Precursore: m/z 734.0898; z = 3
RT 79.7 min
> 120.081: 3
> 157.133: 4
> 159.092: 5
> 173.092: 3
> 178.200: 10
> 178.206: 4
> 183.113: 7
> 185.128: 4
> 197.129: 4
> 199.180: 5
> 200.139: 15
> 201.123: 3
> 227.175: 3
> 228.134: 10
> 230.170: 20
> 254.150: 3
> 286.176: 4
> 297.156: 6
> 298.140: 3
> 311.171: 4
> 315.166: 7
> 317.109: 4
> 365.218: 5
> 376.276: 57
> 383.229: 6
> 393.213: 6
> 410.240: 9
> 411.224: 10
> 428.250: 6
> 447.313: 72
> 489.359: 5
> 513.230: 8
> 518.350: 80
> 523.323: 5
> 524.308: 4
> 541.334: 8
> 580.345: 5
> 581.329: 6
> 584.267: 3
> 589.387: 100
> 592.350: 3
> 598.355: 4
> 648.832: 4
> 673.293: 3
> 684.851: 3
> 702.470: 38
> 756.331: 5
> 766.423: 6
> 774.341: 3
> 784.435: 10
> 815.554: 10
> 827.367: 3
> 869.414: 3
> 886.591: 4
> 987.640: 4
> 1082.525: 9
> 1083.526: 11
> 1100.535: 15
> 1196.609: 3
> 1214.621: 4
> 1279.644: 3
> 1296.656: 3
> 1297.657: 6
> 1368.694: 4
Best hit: QVSLLGWSDGGITALIAAAK[TMT6plex]
Estimated confidence: almost certain, 99%
Alternatives: none found
Calculated mass: 2199.2466 Da
Mass error: +0.4 ppm
Intensity explained: 84%
Backbone bonds with an ion: 15 of 19
Protein: Serine hydrolase BPHL (Bphl, Q8R164)
Location: 132-151
Organism: Mus musculus
Annotated peaks: 157.133 = int(AL-CO), 159.092 = immonium W, 173.092 = int(TA), 183.113 = int(SL-H2O), 185.128 = int(AL), 199.180 = int(LL-CO), 200.139 = a2, 201.123 = int(SL), 227.175 = int(LL), 228.134 = b2, 230.170 = cleaved tag, 286.176 = int(ITA), 297.156 = b3-H2O, 298.140 = b3-NH3, 315.166 = b3, 317.109 = int(SDGG), 376.276 = y1, 410.240 = b4-H2O, 411.224 = b4-NH3, 428.250 = b4, 447.313 = y2, 518.350 = y3, 523.323 = b5-H2O, 524.308 = b5-NH3, 541.334 = b5, 580.345 = b6-H2O, 581.329 = b6-NH3, 589.387 = y4, 598.355 = b6, 702.470 = y5, 766.423 = b7-H2O, 784.435 = b7, 815.554 = y6, 886.591 = y7, 987.640 = y8, 1082.525 = b11-H2O, 1083.526 = b11-H2O M+1, 1100.535 = b11, 1296.656 = b13-H2O

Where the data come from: The specimen is from Mus musculus. Proteolytic enzyme: trypsin. Acquired on Orbitrap Fusion Lumos with HCD.